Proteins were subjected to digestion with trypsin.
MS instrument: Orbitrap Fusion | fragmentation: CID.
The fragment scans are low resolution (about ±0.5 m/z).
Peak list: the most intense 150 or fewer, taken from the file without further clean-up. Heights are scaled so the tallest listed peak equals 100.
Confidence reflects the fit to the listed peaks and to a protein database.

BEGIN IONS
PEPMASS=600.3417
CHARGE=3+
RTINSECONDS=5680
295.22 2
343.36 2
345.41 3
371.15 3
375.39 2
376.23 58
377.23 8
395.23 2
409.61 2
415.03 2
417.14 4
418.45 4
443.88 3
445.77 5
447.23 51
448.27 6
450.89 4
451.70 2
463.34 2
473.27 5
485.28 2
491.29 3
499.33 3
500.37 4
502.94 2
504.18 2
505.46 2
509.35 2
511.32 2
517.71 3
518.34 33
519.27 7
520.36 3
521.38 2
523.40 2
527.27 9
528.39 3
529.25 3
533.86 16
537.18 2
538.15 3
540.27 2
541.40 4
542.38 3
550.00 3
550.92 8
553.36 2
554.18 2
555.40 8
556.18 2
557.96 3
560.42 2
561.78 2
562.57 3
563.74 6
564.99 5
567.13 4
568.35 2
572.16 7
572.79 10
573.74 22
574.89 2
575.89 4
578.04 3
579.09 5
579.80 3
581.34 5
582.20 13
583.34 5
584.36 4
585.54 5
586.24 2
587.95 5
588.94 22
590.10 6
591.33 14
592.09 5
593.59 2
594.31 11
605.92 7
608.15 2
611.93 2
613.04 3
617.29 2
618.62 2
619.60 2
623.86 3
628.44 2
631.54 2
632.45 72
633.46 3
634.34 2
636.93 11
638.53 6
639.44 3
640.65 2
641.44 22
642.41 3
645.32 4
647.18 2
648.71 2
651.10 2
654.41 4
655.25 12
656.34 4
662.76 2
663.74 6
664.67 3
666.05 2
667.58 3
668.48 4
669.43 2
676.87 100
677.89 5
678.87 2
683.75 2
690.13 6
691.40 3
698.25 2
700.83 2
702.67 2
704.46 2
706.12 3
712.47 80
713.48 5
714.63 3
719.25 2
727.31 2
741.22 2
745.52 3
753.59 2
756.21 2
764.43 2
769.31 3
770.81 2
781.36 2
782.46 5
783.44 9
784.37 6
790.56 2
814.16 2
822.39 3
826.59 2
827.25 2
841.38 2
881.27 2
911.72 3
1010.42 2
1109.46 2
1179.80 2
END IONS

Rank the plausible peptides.
  TGVIGVQPEEVTAAAK(tmt) - very strong

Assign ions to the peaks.
371.15: b4, 376.23: y1, 377.23: y1 M+1, 447.23: y2, 448.27: y2 M+1, 518.34: y3, 519.27: y3 M+1, 527.27: b6, 528.39: b6 M+1, 572.79: y9^2, 594.31: parent-H2O^3, 632.45: b13-H2O^2, 636.93: y10^2, 641.44: b13^2, 655.25: b7, 656.34: b7 M+1, 676.87: b14^2, 712.47: b15^2, 1010.42: b10, 1109.46: b11

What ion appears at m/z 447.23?
That's y2 at m/z 447.23, in other words the last 2 residues (AK), charge 1+.

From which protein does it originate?
Deubiquitinating protein VCPIP1 (VCPIP1, Q96JH7), residues 443 to 458.

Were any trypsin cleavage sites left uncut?
None were missed.

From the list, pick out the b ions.
b4, b6, b7, b10, b11, b13, b14 and b15.